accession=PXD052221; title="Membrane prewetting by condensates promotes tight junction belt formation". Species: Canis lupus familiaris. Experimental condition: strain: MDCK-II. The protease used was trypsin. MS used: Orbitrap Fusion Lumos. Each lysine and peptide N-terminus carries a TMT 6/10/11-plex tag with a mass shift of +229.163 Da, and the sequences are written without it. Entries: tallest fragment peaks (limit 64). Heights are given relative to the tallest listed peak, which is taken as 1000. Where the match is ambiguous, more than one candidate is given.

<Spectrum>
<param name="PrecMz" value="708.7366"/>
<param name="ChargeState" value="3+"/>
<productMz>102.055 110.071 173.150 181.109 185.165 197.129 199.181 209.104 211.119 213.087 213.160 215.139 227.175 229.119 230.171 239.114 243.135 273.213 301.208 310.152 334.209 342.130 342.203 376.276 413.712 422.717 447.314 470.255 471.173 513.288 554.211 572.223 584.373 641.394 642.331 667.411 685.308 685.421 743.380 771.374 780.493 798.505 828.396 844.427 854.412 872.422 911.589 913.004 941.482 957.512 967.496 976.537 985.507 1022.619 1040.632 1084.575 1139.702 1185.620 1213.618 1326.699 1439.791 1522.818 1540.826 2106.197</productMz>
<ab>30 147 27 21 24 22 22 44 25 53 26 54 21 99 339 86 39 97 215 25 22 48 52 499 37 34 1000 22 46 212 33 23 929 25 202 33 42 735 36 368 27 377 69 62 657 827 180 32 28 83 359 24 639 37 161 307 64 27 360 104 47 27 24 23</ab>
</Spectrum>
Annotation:
ion	m/z
y1	376.276
y2	447.314
y3	584.373
y4	685.421
y5	798.505
y6	911.589
y7	1040.632
y8	1139.702
b1	301.208
b3	513.288
b4	642.331
b5	771.374
b6	872.422
b7	985.507
b8	1084.575
b9	1213.618
b10	1326.699
b11	1439.791
b12	1540.826
y4-H2O	667.411
y4-H2O^2+	334.209
y5-H2O	780.493
y7-H2O	1022.619
b6-H2O	854.412
b7-H2O	967.496
b12-H2O	1522.818
a1	273.213
a5	743.380
a6	844.427
a7	957.512
a9	1185.620
internal-HA-CO	181.109
internal-LV-CO	185.165
internal-TL-H2O	197.129
internal-LL-CO	199.181
internal-HA	209.104
internal-TH-CO	211.119
internal-PD	213.087
internal-LV	213.160
internal-TL	215.139
internal-LL	227.175
internal-VE	229.119
internal-TH	239.114
internal-EL	243.135
internal-THA	310.152
internal-PDE	342.130
internal-LVE	342.203
internal-PDEE	471.173
internal-PDEET	572.223
internal-PDEETL	685.308
imm E	102.055
imm H	110.071
whole tag	230.171
Leading candidate: APDEETLVELLTHAK 99%
Calculated mass: 2123.1880 Da | Mass error: -0.0 ppm | Protein: Peptidyl-tRNA hydrolase 2, mitochondrial (PTRH2, A0A8C0MEZ1) | Species: Canis lupus | Stretches of unproven order: P2-D3